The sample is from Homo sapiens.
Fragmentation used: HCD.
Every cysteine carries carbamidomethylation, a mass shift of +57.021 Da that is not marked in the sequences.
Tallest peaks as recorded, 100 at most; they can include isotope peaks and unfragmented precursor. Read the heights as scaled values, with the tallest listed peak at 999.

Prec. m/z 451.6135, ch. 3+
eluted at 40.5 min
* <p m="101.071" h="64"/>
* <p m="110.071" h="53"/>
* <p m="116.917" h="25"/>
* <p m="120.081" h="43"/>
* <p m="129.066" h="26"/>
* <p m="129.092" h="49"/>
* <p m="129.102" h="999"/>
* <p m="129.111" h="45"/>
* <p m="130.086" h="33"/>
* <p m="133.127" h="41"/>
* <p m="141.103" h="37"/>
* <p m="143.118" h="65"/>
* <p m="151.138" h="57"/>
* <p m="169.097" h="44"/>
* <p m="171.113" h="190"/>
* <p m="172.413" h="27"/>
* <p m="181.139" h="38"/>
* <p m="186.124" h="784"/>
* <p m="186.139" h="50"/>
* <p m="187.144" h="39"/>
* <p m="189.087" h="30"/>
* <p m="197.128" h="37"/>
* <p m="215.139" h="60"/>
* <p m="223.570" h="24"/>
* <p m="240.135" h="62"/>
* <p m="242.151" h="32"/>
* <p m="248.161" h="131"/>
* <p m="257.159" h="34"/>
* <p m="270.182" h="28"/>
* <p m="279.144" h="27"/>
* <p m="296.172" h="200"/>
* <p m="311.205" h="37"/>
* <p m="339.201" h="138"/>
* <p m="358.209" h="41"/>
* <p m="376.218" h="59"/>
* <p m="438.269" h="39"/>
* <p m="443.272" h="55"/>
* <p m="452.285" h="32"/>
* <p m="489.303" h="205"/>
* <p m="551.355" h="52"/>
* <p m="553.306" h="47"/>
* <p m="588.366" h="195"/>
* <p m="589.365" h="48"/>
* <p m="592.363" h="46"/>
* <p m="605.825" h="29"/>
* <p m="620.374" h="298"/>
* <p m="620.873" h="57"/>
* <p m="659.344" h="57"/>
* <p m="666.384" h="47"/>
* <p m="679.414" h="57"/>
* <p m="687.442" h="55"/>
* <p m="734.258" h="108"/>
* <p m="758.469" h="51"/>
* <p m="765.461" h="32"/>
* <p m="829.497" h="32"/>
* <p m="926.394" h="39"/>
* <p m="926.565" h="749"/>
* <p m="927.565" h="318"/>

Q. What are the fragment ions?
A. 248.161 y2 +TK, 376.218 y3 +Q, 489.303 y4 +L, 588.366 y5 +V, 687.442 y6 +V, 758.469 y7 +A, 926.565 y9 +PA, 620.374 y13^2, 171.113 b2 +IG, 242.151 b3 +A, 666.384 b8, 765.461 b9 +V, 129.102 y1-H2O, 130.086 y1-NH3, 358.209 y3-H2O, 143.118 a2, 240.135 int. PAA, 257.159 int. AGK, 270.182 int. AVV, 339.201 int. PAAV, 438.269 int. PAAVV, 551.355 int. PAAVVL, 101.071 imm. Q, 589.365 y5+i, 620.873 y13^2+i, 927.565 y9+i

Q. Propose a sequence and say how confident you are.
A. IGAGKPAAVVLQTK
Assignment confidence: 99%